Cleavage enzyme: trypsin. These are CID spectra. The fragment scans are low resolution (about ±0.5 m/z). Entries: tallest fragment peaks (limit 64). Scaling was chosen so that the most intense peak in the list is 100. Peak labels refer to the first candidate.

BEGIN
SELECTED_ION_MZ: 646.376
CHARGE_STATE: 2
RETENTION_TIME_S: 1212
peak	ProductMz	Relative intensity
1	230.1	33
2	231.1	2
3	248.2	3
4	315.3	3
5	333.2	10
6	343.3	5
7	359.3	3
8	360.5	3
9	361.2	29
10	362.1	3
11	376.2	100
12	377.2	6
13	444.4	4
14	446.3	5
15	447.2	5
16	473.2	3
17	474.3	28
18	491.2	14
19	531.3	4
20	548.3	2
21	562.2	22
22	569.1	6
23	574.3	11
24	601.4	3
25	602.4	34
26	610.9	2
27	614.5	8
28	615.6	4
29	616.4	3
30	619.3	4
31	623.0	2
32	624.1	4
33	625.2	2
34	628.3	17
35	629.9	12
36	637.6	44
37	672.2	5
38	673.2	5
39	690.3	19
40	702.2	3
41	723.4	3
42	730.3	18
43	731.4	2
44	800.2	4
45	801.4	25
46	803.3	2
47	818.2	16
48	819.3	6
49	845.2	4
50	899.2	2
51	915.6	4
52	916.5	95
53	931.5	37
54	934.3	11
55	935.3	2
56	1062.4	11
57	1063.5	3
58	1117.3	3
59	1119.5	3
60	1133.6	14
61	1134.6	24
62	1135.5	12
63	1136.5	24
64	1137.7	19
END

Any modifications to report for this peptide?
Yes, it is modified: a TMT 6/10/11-plex tag on the N-terminus and a TMT 6/10/11-plex tag on K7.

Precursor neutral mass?
1290.737 Da, calculated as (m/z − 1.00728) × 2.

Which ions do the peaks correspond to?
y1 at 376.2, b6 at 916.5, prec-H2O++ at 637.6, y6 at 931.5, b3 at 602.4, b1 at 361.2, b2 at 474.3, b5 at 801.4, y3 at 562.2, y4 at 690.3, b4 at 730.3, y5 at 818.2, y2 at 491.2, a3 at 574.3, a1 at 333.2, y1 isotope at 377.2, y5 isotope at 819.3, a2 at 446.3, y4-H2O at 672.2, y1-NH3 at 359.3, b1 isotope at 362.1, y2-H2O at 473.2, b6-NH3 at 899.2, b4 isotope at 731.4

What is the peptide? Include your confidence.
(+229.16)-MLQQADK(+229.16), secure

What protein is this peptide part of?
Plastin-3 (PLS3, P13797), residues 340 to 346.

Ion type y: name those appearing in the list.
y1, y2, y3, y4, y5 and y6.

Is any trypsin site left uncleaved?
No, none.